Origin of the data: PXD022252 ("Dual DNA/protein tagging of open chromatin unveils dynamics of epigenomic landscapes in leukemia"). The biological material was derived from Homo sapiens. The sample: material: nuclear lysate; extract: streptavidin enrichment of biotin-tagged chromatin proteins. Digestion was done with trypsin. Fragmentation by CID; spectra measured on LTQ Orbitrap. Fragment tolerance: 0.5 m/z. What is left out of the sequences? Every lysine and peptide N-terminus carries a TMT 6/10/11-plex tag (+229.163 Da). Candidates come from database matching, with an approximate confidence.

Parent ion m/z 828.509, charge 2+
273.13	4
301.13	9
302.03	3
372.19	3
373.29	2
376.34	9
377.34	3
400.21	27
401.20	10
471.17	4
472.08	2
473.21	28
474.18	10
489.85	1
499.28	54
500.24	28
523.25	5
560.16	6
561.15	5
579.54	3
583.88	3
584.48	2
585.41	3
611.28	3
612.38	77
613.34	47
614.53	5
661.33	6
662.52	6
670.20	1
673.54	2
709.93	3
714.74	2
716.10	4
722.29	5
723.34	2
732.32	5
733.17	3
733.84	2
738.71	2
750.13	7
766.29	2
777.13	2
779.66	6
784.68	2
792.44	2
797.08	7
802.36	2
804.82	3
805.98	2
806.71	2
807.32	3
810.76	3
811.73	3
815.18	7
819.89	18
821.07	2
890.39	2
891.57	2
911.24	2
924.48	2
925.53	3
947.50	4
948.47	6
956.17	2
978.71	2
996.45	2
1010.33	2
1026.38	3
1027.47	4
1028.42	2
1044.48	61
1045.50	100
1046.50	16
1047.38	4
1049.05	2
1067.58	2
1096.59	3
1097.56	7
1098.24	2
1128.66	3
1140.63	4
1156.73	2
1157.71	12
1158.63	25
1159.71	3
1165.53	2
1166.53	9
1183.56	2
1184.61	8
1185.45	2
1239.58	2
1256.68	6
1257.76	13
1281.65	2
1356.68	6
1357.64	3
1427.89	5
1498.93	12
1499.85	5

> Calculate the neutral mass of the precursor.
In daltons, 1655.003, from (m/z − 1.00728) × 2.

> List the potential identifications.
AVVLPGGTATSPK
Certainty: near certain

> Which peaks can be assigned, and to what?
612.38 = b4 | 1044.48 = y9 | 499.28 = b3 | 473.21 = y2 | 400.21 = b2 | 1157.71 = y10 | 474.18 = y2 iso1 | 401.20 = b2 iso1 | 301.13 = b1 | 376.34 = y1 | 560.16 = y3 | 661.33 = y4 | 1256.68 = y11 | 732.32 = y5 | 273.13 = a1 | 1140.63 = y10-NH3 | 947.50 = y8 | 1027.47 = y9-NH3 | 1096.59 = b10 | 372.19 = a2 | 733.17 = y5 iso1 | 924.48 = b8 | 1028.42 = y9-NH3 iso1